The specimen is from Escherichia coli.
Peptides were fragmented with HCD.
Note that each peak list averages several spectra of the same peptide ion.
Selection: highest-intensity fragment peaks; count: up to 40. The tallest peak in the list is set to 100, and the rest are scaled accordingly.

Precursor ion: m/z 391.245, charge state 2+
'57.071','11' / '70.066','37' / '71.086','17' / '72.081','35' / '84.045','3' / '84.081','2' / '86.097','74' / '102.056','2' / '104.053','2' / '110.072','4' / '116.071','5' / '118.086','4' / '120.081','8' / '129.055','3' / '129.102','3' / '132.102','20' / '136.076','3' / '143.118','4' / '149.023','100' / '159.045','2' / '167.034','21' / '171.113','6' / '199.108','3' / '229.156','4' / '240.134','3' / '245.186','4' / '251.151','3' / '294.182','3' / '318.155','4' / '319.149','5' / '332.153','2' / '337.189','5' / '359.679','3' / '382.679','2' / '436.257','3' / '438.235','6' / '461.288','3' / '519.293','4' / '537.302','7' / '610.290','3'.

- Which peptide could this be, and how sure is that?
  TPPAAVLL
Estimated confidence: 0.99
Next best: none

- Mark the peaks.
  70.07 [imm P] | 72.08 [imm V] | 86.10 [imm L/I] | 132.10 [y1+] | 171.11 [a2+] | 199.11 [b2+] | 240.13 [int. PAA] | 245.19 [y2+] | 337.19 [int. PPAA] | 436.26 [int. PPAAV] | 438.24 [b5+] | 519.29 [b6-H2O+] | 537.30 [b6+]

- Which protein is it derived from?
  Large ribosomal subunit protein uL11 (rplK, P0A7J7), residues 73 to 80.

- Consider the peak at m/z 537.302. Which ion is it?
  m/z 537.302 corresponds to b6+, i.e. the first 6 residues (TPPAAV), charge 1+.

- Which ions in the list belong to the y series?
  y1 and y2.